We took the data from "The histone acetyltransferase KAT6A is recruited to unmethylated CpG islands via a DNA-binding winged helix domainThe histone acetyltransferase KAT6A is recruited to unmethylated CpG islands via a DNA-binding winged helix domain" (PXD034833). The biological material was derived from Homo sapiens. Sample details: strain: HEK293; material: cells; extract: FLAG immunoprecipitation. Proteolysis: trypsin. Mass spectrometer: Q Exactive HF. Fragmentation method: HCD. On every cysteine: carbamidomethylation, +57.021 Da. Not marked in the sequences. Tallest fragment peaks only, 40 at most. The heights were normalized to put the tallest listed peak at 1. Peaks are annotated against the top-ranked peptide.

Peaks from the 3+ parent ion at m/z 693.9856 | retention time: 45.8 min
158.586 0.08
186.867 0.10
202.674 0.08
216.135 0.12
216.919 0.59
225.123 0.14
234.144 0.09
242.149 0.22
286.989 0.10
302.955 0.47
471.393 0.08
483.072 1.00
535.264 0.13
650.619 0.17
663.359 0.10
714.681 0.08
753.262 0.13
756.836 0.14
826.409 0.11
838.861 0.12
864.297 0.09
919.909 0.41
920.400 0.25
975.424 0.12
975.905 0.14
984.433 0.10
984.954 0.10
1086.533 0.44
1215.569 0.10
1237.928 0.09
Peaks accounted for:
535.264 y4
663.359 y5 +K
1086.533 y8 +PYY
1215.569 y9 +E
756.836 y11^2 +CH
242.149 b2 +IQ
838.861 b12^2
975.424 y14-17^2
225.123 b2-17
Ranking:
* IQYYCHEPYYKMQTR, confident
Mods: only the fixed ones; Cleavages seen: 7 of 14; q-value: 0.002; Neutral mass: 2078.935 Da